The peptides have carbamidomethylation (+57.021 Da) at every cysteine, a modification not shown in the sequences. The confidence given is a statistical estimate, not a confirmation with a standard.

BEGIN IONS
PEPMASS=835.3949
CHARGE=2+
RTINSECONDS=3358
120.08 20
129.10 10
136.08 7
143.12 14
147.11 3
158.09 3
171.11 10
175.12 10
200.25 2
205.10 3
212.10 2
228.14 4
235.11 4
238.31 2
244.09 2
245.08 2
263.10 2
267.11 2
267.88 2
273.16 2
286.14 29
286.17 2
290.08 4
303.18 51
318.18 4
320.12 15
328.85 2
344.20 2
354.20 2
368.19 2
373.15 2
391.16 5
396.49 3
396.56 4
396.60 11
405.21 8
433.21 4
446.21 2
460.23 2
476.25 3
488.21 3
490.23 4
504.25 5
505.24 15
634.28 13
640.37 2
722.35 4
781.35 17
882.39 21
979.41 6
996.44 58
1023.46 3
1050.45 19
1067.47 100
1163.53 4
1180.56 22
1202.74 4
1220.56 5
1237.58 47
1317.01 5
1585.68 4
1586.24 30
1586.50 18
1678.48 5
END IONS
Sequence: VADFGLANTFESDQR
Confidence: high
Chemical formula: C72H108N20O26
Monoisotopic mass: 1668.7744 Da
Mass error: +0.5 ppm
Share of listed intensity explained: 77%
Bonds covered: 12 of 14
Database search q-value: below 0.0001
From protein: non-specific serine/threonine protein kinase (A0A3Q0KCJ4)
Location: 225-239
Precursor neutral mass: 1668.775 Da
Stretches of unproven order: V1-A2, S12-D13
Peaks accounted for:
- 175.12: y1+
- 303.18: y2+
- 505.24: y4+
- 634.28: y5+
- 781.35: y6+
- 882.39: y7+
- 996.44: y8+
- 1067.47: y9+
- 1180.56: y10+
- 1237.58: y11+
- 171.11: b2+
- 286.14: b3+
- 433.21: b4+
- 490.23: b5+
- 158.09: y1-NH3+
- 488.21: y4-NH3+
- 979.41: y8-NH3+
- 1050.45: y9-NH3+
- 1163.53: y10-NH3+
- 1220.56: y11-NH3+
- 143.12: a2+
- 405.21: a4+
- 205.10: int FG
- 235.11: int DF-CO
- 244.09: int DQ
- 263.10: int DF
- 318.18: int FGL
- 320.12: int DFG
- 391.16: int ADFG
- 120.08: Imm-F

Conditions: The sample was taken from Schistosoma mansoni. Conditions of this sample: material: esophageal fragment; time: adult, 45 days after mouse infection. Digestion enzyme: trypsin.